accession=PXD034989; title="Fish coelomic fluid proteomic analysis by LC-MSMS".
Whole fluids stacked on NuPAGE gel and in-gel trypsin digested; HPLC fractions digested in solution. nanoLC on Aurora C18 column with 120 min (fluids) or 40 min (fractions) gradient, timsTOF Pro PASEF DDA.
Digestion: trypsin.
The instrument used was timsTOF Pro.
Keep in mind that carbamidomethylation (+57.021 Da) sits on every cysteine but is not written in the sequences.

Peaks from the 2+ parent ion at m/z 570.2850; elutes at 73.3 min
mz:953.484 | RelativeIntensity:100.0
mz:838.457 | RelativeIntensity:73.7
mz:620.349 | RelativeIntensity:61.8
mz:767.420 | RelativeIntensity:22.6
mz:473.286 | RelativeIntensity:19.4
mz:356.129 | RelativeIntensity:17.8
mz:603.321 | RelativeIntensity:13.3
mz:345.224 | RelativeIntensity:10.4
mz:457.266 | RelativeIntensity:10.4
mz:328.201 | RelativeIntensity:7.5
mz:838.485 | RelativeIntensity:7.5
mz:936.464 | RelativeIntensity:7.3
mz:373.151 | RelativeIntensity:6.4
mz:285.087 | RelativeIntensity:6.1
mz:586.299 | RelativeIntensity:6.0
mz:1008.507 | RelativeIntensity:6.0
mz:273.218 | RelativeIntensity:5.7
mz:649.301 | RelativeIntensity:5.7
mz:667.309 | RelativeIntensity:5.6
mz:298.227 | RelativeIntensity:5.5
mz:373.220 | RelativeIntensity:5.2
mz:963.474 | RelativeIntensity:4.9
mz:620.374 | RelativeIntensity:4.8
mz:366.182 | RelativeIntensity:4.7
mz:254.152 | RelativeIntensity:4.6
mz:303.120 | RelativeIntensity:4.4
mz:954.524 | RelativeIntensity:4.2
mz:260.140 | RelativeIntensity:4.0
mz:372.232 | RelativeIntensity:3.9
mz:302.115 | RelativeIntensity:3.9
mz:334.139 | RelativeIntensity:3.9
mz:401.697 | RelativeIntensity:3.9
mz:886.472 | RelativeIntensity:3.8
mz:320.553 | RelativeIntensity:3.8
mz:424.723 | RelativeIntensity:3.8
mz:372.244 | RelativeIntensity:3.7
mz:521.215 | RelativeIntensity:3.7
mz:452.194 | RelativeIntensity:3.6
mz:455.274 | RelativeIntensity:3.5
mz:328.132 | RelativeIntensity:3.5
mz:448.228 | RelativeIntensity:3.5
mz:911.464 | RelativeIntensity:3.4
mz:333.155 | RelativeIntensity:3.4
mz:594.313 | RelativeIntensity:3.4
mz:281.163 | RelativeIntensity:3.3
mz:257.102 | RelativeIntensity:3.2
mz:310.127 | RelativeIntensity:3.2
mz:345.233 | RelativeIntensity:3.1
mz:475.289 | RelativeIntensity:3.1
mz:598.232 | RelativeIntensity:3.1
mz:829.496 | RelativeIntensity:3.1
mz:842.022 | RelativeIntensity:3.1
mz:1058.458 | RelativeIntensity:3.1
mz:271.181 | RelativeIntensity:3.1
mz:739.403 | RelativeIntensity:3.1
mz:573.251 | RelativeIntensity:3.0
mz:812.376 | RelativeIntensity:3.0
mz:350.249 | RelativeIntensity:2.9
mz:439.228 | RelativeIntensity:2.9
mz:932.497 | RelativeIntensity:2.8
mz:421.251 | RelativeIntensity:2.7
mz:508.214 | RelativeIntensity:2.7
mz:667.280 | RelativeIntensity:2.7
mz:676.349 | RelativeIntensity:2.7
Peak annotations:
345.224	y_3
473.286	y_4
620.349	y_5
767.420	y_6
838.457	y_7
953.484	y_8
302.115	b_2
373.151	b_3
667.280	b_5
271.181	y_2-NH3
328.201	y_3-NH3
455.274	y_4-H2O
603.321	y_5-NH3
936.464	y_8-NH3
333.155	internal FQG
334.139	internal DAF
366.182	internal AFF
Rank 1: WDAFFQGLR
Chance of being right: 99%
Other possibilities: nothing close
Chemical formula: C55H74N14O13; Precursor mass error: -0.5 ppm; Explained intensity: 63%; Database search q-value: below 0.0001; Measured neutral mass: 1138.555 Da